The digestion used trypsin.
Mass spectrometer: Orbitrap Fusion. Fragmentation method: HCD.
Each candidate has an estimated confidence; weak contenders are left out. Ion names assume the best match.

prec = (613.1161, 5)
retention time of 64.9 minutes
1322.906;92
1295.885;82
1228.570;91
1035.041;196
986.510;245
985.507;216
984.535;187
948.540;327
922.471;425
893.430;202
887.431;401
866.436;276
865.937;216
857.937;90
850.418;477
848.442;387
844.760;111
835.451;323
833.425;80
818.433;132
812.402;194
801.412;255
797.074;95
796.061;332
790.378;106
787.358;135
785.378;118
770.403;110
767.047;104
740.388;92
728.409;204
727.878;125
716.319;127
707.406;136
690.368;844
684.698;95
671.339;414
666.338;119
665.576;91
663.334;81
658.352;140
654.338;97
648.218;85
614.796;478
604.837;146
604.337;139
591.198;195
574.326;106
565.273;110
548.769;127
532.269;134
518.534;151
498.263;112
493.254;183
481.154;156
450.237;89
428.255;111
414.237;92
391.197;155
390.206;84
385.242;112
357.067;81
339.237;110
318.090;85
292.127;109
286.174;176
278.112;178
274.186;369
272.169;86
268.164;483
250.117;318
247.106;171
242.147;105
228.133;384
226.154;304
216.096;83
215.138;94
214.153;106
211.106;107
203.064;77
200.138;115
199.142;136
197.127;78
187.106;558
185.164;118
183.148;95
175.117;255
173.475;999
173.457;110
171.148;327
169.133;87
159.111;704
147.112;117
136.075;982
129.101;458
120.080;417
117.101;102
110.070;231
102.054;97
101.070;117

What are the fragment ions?
immonium Q at 101.07, immonium E at 102.05, immonium H at 110.07, immonium F at 120.08, immonium Y at 136.08, a2 at 159.11, internal VV-28 at 171.15, y1 at 175.12, b2 at 187.11, internal VV at 199.14, internal VQ-28 at 200.14, internal SD at 203.06, internal PK at 226.15, internal VQ at 228.13, b3-18 at 268.16, y2 at 274.19, b3 at 286.17, internal QY at 292.13, internal SDD at 318.09, internal PKL at 339.24, b4 at 385.24, internal VQY at 391.20, internal YSDD at 481.15, y8^2 at 493.25, y4 at 532.27, y9-18^2 at 548.77, y10^2 at 614.80, b6-18 at 658.35, b12^2 at 666.34, y11^2 at 671.34, y17^3 at 690.37, y12^2 at 727.88, y19^3 at 767.05, y20^3 at 796.06, y13^2 at 801.41, y7 at 848.44, y21^3 at 850.42, y14^2 at 865.94, y14^2 M+1 at 866.44, y15^2 at 922.47, y8 at 985.51, y16^2 at 986.51, y17^2 at 1035.04, y10 at 1228.57

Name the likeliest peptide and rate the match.
1. VSVVQYSDDPKLEFLLNEHSTKEEVR (prob. 99%)

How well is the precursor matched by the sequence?
Calc. m/z 613.1154, error +1.2 ppm.

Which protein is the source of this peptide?
Collagen alpha-3(VI) chain-like protein (ROHU_018803, A0A498NB91), residues 3181 to 3206 (not unique: other genes encoding it, 1).